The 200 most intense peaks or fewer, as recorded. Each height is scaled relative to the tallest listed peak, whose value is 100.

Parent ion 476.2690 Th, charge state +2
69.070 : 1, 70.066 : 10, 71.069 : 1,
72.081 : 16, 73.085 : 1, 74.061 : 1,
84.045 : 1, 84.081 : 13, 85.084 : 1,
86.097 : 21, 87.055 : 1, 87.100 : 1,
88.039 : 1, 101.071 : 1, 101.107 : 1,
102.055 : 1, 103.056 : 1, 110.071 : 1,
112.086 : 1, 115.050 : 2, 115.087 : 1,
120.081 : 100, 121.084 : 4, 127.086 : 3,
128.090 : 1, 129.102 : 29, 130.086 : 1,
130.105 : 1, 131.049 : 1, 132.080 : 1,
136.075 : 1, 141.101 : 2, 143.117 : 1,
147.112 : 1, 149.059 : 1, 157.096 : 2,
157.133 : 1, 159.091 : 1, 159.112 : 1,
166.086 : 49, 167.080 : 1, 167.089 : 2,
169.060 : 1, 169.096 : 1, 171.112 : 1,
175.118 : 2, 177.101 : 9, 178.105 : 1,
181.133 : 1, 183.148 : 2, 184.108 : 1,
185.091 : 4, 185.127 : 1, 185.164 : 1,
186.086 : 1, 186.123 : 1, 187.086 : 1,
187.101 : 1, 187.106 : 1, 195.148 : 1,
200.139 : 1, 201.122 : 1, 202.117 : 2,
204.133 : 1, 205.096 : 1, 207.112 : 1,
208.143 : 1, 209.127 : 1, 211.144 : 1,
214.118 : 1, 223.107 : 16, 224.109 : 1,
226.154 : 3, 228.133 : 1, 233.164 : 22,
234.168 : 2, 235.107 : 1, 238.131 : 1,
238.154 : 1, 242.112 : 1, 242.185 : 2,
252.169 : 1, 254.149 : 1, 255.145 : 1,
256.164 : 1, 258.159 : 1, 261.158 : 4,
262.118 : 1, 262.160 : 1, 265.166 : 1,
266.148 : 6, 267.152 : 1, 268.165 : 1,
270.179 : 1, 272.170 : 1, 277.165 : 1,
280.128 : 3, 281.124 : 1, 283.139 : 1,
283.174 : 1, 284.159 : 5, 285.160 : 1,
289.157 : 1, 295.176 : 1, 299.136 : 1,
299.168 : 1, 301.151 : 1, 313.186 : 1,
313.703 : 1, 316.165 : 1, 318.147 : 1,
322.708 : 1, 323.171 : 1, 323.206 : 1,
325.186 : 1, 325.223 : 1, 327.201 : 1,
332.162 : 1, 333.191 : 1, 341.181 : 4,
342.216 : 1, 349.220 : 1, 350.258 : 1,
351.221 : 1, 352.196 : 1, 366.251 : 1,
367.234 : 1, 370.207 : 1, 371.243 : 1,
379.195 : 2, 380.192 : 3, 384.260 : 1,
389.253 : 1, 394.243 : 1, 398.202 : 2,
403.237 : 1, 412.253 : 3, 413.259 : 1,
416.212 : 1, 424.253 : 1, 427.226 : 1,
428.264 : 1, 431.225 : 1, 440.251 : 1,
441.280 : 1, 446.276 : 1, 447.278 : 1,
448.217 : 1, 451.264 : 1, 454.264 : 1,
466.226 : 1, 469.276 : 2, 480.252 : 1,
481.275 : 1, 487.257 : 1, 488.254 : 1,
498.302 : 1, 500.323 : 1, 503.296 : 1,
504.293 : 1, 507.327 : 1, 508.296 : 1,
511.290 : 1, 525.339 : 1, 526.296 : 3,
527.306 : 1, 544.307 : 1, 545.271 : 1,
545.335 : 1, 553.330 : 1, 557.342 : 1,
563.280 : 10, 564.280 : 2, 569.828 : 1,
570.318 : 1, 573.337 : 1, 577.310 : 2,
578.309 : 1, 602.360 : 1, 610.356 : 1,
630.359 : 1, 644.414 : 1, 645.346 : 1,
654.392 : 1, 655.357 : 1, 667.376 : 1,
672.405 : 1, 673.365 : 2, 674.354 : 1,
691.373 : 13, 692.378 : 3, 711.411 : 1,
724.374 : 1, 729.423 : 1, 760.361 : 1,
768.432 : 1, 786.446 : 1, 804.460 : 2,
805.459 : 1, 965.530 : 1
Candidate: FLKPSVGGF
Probability correct: 99%
Not ruled out: none found
PTMs: none
Mass error: +0.9 ppm
Species: Phaeodactylum tricornutum
Observed mass: 950.523 Da
Termini: one end was not made by the enzyme
Stretches of unproven order: none
Labelled peaks: 70.066 [Imm-P]; 71.069 [Imm-P 13C]; 72.081 [Imm-V]; 73.085 [Imm-V 13C]; 84.081 [Imm-K-NH3]; 85.084 [Imm-K-NH3 13C]; 86.097 [Imm-L/I]; 87.055 [internal GG-CO]; 87.100 [Imm-L/I 13C]; 101.107 [Imm-K]; 115.050 [internal GG]; 120.081 [Imm-F]; 121.084 [Imm-F 13C]; 129.102 [internal VG-CO]; 130.105 [internal VG-CO 13C]; 157.096 [internal VG]; 159.112 [internal SV-CO]; 166.086 [y1]; 167.080 [internal PS-H2O]; 167.089 [y1 13C]; 169.096 [internal SV-H2O]; 185.091 [internal PS]; 187.106 [internal SV]; 205.096 [y2-H2O]; 214.118 [internal VGG]; 223.107 [y2]; 224.109 [y2 13C]; 226.154 [internal KP]; 233.164 [a2]; 234.168 [a2 13C]; 242.185 [internal LK]; 261.158 [b2]; 262.118 [y3-H2O]; 262.160 [b2 13C]; 266.148 [internal PSV-H2O]; 267.152 [internal PSV-H2O 13C]; 280.128 [y3]; 284.159 [internal PSV]; 285.160 [internal PSV 13C]; 295.176 [internal KPS-H2O]; 301.151 [internal SVGG]; 313.186 [internal KPS]; 341.181 [internal PSVG]; 371.243 [b3-H2O]; 379.195 [y4]; 389.253 [b3]; 398.202 [internal PSVGG]; 412.253 [internal KPSV]; 413.259 [internal KPSV 13C]; 448.217 [y5-H2O]; 466.226 [y5]; 469.276 [b4-NH3]; 545.271 [y6-H2O]; 563.280 [y6]; 564.280 [y6 13C]; 573.337 [b5]; 644.414 [a6]; 654.392 [b6-H2O]; 672.405 [b6]; 673.365 [y7-H2O]; 674.354 [y7-NH3]; 691.373 [y7]; 692.378 [y7 13C]; 711.411 [b7-H2O]; 729.423 [b7]; 768.432 [b8-H2O]; 786.446 [b8]; 804.460 [y8]; 805.459 [y8 13C]

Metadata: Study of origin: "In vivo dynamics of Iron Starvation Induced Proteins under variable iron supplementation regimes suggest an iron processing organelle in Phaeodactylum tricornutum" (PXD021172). The sample was obtained from Phaeodactylum tricornutum. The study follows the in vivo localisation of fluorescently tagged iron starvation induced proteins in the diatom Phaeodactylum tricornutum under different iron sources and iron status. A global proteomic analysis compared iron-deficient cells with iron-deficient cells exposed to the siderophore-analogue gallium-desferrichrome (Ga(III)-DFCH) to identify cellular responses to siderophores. Sample conditions: material: cells. For digestion, trypsin was used. MS used: Q Exactive Plus.